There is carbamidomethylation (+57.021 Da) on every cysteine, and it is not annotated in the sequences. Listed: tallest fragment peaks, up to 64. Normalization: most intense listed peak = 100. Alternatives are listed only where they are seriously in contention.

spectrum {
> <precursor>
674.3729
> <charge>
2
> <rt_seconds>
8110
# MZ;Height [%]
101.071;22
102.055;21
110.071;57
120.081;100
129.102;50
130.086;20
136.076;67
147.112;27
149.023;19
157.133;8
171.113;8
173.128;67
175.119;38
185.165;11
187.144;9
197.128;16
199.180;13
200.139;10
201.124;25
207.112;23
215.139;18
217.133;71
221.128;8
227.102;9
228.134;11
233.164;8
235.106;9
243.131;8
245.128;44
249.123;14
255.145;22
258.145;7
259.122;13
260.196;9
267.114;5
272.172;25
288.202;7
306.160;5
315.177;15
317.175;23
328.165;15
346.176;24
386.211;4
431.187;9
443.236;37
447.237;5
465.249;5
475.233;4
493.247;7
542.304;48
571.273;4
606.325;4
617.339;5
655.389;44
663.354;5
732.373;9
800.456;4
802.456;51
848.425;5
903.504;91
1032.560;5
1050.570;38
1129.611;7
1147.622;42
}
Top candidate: TVPFTFLVGNPR [99%]
Molecular formula: C64H98N16O16
Precursor error: -2.5 ppm
Explained intensity: 60%
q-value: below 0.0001
Precursor neutral mass: 1346.731 Da
Ions assigned: 120.081 = Imm-F; 173.128 = a2; 175.119 = y1; 197.128 = internal VP; 201.124 = b2; 217.133 = internal PF-CO; 221.128 = internal FT-CO; 245.128 = internal PF; 249.123 = internal FT; 255.145 = y2-NH3; 272.172 = y2; 328.165 = internal PFT-H2O; 346.176 = internal PFT; 386.211 = y3; 443.236 = y4; 493.247 = internal PFTF; 542.304 = y5; 606.325 = internal PFTFL; 655.389 = y6; 802.456 = y7; 903.504 = y8; 1032.560 = y9-H2O; 1050.570 = y9; 1129.611 = y10-H2O; 1147.622 = y10

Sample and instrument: Taxonomy: Schistosoma mansoni. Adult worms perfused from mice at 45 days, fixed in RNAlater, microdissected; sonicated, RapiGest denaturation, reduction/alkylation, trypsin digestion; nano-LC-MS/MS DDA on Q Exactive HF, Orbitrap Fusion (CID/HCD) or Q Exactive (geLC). Sample conditions: material: male head; time: adult, 45 days after mouse infection; sex: male. The protein sample was treated with trypsin for digestion.